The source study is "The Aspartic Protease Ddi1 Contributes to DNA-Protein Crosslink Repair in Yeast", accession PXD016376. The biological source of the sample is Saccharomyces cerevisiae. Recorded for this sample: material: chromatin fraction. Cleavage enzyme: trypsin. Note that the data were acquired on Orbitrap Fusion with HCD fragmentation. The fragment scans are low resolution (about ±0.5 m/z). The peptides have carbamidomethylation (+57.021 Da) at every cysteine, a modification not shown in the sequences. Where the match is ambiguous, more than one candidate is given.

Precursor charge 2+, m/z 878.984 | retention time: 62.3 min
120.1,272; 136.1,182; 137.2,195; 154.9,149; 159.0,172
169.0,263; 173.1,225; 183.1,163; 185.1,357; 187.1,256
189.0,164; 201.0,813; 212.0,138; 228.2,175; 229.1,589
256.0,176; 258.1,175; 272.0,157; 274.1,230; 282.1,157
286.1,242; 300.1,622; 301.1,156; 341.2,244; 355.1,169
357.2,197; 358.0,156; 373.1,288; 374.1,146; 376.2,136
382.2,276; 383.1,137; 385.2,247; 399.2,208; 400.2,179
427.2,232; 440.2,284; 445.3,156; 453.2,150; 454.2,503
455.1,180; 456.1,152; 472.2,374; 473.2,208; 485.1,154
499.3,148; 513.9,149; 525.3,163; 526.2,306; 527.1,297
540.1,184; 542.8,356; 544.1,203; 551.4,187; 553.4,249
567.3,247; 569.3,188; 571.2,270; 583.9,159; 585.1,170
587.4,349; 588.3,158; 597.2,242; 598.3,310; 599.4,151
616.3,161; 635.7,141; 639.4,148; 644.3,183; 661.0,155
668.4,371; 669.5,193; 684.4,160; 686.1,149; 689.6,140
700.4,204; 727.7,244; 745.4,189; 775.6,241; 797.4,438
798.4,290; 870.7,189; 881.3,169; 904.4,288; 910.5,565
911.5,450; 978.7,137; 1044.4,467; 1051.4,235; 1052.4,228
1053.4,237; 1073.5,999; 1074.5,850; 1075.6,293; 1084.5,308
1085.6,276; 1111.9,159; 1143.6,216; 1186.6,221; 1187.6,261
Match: VSIGDVIYIEANTGAVK[Label:13C(6)15N(2)]
Match probability: 99%
Lower-ranked matches: none found
Elemental formula: C72[13C]6H129N17[15N]2O26
Theoretical neutral mass: 1755.9498 Da
Matched intensity: 32%
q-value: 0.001
Protein: RuvB-like protein 1 (RVB1, Q03940)
Position in protein: 194-210
Annotated peaks:
136.1,Y immonium
154.9,y1
159.0,a2
169.0,b2-H2O
187.1,b2
282.1,b3-H2O
300.1,b3
357.2,b4
382.2,y4
399.2,y8(2+)
454.2,b5-H2O
455.1,b5-H2O M+1
472.2,b5
571.2,b6
597.2,y6
668.4,y7
669.5,y7 M+1
684.4,b7
797.4,y8
798.4,y8 M+1
910.5,y9
1073.5,y10
1074.5,y10 M+1
1186.6,y11